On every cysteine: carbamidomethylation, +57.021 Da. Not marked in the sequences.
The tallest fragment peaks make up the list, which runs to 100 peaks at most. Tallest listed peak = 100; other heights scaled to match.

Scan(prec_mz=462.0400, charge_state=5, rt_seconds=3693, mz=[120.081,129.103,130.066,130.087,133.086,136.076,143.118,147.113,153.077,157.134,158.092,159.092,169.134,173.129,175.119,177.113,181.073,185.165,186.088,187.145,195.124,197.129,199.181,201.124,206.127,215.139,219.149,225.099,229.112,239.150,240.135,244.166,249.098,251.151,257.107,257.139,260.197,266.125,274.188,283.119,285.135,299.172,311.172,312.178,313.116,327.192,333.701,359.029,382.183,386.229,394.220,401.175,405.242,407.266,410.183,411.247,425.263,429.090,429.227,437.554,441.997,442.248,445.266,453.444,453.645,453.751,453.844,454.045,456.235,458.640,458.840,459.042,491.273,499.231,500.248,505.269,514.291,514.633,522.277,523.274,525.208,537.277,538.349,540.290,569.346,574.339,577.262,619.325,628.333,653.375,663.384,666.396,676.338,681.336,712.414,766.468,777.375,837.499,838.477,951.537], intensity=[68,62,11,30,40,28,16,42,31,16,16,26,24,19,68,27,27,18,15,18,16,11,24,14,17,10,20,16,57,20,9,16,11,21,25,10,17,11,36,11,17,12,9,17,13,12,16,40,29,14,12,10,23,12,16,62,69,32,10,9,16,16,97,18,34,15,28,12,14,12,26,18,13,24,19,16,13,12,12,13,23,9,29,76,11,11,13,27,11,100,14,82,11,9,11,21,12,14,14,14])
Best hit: [+43.0058]-HFVDSHHQKPVNAIIEHVR
Posterior probability: 0.90
Mods: carbamylation on the N-terminus
Formula: C102H156N34O28
Backbone bonds with an ion: 10 of 18
Residues whose order the peaks leave open: F2-H6, H7-K9, P10-V11, A13-I14
Ions assigned: imm F (120.08), a1 (153.08), y1-17 (158.09), y1 (175.12), b1 (181.07), y3^2+ (206.13), y2 (274.19), internal NAI (299.17), internal PVN (311.17), y5^2+ (327.19), y3-17 (394.22), y3 (411.25), p-17^5+ (458.64), p-17^5+ M+1 (458.84), p-17^5+ M+2 (459.04), internal HQKP (491.27), y13^3+ (514.29), y4-18 (522.28), y4 (540.29), y10^2+ (574.34), y5 (653.38), y7 (837.50), y8 (951.54)

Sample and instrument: The biological material was derived from Homo sapiens. The peptides come from proteins digested with trypsin. Frag. method: HCD.